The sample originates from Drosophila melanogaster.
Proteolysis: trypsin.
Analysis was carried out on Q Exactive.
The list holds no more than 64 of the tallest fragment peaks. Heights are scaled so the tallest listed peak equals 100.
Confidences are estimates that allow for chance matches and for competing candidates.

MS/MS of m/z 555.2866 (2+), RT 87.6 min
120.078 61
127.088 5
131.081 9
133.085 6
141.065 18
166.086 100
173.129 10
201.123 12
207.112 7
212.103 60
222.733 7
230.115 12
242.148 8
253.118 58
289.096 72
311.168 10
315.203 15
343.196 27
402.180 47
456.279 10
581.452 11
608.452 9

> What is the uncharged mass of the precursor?
Using (m/z − 1.00728) × 2, the mass is 1108.559 Da.

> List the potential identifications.
1. GTALLC(cam)QLSF	0.99

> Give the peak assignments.
131.081,a2+
141.065,b2-H2O+
166.086,y1+
173.129,LS-CO internal
201.123,LS internal
212.103,b3-H2O+
230.115,b3+
242.148,QL internal
253.118,y2+
289.096,C(cam)Q internal
315.203,a4+
343.196,b4+
402.180,LC(cam)Q internal
456.279,b5+

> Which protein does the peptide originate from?
Dynein axonemal heavy chain 7 (Dhc36C, A0A6H2EJG3), residues 4056 to 4065.